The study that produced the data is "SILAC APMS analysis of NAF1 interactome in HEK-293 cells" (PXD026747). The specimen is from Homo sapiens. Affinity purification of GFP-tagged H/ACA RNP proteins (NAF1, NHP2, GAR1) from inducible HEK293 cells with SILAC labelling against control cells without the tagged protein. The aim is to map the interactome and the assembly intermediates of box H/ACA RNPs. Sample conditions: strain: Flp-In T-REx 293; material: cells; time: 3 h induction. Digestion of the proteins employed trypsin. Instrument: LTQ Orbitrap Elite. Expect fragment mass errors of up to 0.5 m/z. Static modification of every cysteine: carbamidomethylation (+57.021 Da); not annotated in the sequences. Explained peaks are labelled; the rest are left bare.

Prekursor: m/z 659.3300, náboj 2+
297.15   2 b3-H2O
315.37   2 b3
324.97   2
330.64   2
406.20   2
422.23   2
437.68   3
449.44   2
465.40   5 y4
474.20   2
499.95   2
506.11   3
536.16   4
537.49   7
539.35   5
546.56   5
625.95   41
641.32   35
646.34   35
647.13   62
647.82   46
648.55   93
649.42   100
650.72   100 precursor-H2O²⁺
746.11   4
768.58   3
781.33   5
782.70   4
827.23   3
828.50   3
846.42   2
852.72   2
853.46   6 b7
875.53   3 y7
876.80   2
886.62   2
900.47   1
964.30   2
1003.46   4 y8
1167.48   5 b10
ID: NAEQYK[+4.0251]DQADK[+4.0251]
Chance of being right: 40%
Other contenders: none in contention